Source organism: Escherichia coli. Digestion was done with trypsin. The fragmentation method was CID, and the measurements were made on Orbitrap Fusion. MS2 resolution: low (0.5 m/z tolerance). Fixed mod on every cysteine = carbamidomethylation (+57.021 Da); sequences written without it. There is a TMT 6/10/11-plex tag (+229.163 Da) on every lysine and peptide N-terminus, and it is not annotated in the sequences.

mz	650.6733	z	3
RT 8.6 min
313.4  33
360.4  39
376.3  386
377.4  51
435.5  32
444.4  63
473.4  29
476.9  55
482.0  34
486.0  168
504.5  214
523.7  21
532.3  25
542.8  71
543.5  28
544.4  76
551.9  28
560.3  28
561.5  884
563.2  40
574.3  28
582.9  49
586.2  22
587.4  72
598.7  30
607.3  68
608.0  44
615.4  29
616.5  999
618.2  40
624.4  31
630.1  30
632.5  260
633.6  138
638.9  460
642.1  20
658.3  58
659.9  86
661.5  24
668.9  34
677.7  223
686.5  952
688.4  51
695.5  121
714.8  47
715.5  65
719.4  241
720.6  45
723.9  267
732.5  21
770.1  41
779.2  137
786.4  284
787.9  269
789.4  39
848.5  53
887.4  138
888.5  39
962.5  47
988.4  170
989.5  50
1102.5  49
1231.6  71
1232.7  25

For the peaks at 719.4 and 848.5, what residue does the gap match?
The gap is 129.1, which matches glutamate (E), residue mass 129.0.

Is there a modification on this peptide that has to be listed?
Modifications to report: none.

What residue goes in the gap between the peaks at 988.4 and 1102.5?
Difference 114.1, in line with asparagine (N) (residue mass 114.0).

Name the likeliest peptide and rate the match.
ENNAQTTNESAGQK (99%)

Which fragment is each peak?
ion	m/z
y1	376.3
y1 13C	377.4
y7(2+)	482.0
b7-H2O(2+)	486.0
y2	504.5
y8(2+)	532.3
y3-NH3	544.4
b8(2+)	551.9
y3	561.5
y9(2+)	582.9
b3	587.4
y4-NH3	615.4
b9(2+)	616.5
y4	632.5
y4 13C	633.6
b4	658.3
b10(2+)	659.9
b11-H2O(2+)	686.5
b11(2+)	695.5
y5	719.4
y5 13C	720.6
b12(2+)	723.9
b13-H2O(2+)	779.2
b5	786.4
y6	848.5
b6	887.4
b6 13C	888.5
y7	962.5
b7	988.4
b7 13C	989.5
b8	1102.5
b9	1231.6
b9 13C	1232.7

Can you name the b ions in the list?
b3, b4, b5, b6, b7, b8, b9, b10, b11 and b12.

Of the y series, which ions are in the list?
y1, y2, y3, y4, y5, y6, y7, y8 and y9.

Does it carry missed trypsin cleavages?
None.

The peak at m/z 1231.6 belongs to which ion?
The signal at m/z 1231.6 corresponds to b9, namely the first 9 residues (ENNAQTTNE), charge 1+.